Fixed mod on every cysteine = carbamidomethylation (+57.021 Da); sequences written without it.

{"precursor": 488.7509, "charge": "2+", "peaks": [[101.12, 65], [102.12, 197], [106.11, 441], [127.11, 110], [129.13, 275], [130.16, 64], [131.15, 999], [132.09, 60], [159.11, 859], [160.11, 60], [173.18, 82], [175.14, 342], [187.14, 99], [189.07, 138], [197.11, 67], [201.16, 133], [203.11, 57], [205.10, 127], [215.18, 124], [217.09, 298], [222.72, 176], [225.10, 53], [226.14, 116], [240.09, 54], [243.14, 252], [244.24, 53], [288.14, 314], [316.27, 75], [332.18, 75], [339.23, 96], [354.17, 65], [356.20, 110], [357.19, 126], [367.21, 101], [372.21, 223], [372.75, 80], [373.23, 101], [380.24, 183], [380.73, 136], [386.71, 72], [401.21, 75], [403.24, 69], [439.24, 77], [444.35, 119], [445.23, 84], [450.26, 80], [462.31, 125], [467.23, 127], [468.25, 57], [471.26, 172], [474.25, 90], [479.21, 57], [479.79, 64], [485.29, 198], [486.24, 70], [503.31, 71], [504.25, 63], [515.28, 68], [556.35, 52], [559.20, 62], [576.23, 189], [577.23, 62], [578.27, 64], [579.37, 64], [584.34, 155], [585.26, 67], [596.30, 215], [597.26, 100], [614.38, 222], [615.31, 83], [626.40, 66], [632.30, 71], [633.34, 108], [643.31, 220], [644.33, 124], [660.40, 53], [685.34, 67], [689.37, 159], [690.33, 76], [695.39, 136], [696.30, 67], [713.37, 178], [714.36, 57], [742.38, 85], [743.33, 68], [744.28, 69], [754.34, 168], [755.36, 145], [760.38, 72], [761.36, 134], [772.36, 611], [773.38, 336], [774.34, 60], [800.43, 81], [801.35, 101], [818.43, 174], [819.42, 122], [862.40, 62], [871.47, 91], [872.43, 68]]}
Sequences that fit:
* SAELNKEVS, probability 0.99
Modified residues: none
Molecular formula: C40H69N11O17
Intensity explained: 39%
Backbone bonds with an ion: 7 of 8
Organism: Homo sapiens
Measured neutral mass: 975.487 Da
Residues whose order the peaks leave open: S1-A2
Annotated peaks: 106.11 (y1) | 131.15 (a2) | 159.11 (b2) | 187.14 (y2-H2O) | 205.10 (y2) | 288.14 (b3) | 401.21 (b4) | 462.31 (y4) | 515.28 (b5) | 576.23 (y5) | 577.23 (y5 iso1) | 626.40 (b6-NH3) | 643.31 (b6) | 689.37 (y6) | 690.33 (y6 iso1) | 754.34 (b7-H2O) | 772.36 (b7) | 773.38 (b7 iso1) | 800.43 (y7-H2O) | 801.35 (y7-NH3) | 818.43 (y7) | 871.47 (b8)

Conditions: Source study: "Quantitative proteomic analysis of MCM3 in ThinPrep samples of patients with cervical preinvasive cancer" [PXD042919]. The material is from Homo sapiens. The sample: material: cervical cytology cells (ThinPrep liquid-based sample); method: Orbitrap Fusion Lumos, DDA. Proteins were proteolysed with trypsin. Fragment masses are of low resolution, good to about 0.5 m/z.